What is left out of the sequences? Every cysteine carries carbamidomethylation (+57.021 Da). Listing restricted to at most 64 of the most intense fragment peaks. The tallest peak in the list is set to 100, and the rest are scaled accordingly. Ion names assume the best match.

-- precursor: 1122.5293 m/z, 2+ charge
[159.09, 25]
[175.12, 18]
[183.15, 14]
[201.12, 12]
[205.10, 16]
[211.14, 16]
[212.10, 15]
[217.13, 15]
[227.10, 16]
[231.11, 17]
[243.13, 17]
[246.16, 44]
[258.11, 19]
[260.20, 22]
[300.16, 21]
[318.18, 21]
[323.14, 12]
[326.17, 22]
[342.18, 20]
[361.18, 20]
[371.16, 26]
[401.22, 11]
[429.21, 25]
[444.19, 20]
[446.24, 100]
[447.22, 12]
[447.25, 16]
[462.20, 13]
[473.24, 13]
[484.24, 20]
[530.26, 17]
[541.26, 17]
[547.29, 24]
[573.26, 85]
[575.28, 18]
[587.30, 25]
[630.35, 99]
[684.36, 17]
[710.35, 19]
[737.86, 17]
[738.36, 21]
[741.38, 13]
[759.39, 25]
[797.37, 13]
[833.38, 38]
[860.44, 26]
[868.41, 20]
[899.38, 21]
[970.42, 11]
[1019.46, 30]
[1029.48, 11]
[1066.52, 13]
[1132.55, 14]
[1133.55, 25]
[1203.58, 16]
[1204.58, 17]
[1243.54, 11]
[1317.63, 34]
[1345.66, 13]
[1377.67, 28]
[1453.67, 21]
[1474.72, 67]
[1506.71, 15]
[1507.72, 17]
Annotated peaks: nothing assigned
Top hit: unassigned
Neutral mass: 2243.044 Da

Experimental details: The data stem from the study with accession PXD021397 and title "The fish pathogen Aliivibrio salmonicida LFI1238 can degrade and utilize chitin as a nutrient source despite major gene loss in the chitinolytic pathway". The analysed material came from Aliivibrio salmonicida LFI1238. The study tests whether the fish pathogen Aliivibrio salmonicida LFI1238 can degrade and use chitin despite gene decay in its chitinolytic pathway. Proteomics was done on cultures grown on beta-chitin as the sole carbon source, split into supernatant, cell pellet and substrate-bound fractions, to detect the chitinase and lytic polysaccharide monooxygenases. The sample: strain: LFI1238; medium: minimal medium with 1% beta-chitin as sole carbon source; time: mid-exponential phase. Enzymatic digestion was performed using trypsin. Instrument: Q Exactive, HCD.